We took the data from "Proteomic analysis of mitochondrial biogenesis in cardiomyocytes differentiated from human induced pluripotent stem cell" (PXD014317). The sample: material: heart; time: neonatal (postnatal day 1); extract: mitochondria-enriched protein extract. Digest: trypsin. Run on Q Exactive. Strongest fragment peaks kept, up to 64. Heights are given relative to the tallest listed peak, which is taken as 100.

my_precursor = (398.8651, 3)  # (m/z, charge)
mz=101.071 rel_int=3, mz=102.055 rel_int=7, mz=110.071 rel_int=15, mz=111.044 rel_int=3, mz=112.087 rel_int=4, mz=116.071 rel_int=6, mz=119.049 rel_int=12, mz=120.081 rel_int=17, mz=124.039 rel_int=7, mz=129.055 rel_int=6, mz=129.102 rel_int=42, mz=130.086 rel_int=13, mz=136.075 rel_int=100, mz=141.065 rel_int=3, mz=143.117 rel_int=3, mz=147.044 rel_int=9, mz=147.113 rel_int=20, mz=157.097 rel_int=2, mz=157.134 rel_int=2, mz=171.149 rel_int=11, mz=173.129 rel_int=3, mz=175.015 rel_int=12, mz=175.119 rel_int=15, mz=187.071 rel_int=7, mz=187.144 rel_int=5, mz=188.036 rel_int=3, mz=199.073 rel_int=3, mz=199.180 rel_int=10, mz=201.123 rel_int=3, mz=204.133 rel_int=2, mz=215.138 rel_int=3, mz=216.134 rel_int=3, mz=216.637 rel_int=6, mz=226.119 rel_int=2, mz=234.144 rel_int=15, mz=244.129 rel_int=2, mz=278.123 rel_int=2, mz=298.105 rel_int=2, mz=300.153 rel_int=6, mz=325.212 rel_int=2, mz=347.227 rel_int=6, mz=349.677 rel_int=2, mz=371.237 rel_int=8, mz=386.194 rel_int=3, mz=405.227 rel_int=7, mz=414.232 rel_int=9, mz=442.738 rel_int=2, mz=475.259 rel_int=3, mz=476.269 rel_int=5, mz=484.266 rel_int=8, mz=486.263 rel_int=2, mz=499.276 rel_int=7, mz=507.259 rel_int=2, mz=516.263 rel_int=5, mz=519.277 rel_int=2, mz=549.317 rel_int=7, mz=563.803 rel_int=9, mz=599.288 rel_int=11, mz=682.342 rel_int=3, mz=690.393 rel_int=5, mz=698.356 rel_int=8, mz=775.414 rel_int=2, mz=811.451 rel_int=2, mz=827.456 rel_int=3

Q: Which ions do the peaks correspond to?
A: 147.113 (y1); 234.144 (y2); 347.227 (y3); 476.269 (y4); 690.393 (y6); 827.456 (y7); 414.232 (y7^2+); 516.263 (y9^2+); 129.102 (y1-H2O); 130.086 (y1-NH3); 216.134 (y2-H2O); 405.227 (y7-H2O^2+); 507.259 (y9-H2O^2+); 173.129 (int IS-CO); 187.144 (int TL-CO); 201.123 (int IS); 215.138 (int TL); 102.055 (immonium E); 110.071 (immonium H); 136.075 (immonium Y)

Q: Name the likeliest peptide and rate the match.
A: YGM(+15.99)HTLEISK
Confidence: 99%

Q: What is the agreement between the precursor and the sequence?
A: A theoretical m/z of 398.8656 puts the error at -1.3 ppm.

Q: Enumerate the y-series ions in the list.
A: y1, y2, y3, y4, y6, y7 and y9.

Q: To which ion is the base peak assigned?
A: Identity of m/z 136.075: immonium Y - the immonium ion of tyrosine.